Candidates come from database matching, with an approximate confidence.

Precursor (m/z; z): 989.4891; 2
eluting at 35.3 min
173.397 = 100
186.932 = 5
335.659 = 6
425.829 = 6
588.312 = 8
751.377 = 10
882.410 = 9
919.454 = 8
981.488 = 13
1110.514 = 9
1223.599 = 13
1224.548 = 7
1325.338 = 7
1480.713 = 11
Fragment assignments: y6 (588.312) | y7 (751.377) | y8 (882.410) | y9 (981.488) | y10 (1110.514) | y11 (1223.599) | y13 (1480.713)
Putative IDs:
#1 AIAGNAEQLQ[Deamidated]VMYGVAGER, probability 0.90
Modifications: deamidation on Q10 | Intensity explained: 34% | Cleavages seen: 7 of 18 | From protein: Trehalase (FEAC_05640, A0A0D8FX71) | Protein positions: 293-311 | Protein's organism: Ferrimicrobium acidiphilum | Precursor neutral mass: 1976.964 Da | Residues the ladder does not order: A1-A6, E7-Q8, G14-R19

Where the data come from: Sample: Ferrimicrobium acidiphilum DSM 19497. Recorded for this sample: run type: fraction series; strain: DSM 19497; material: cells; fraction: basic reverse phase fraction 08. The protease used was trypsin. These are HCD spectra acquired on Orbitrap Fusion.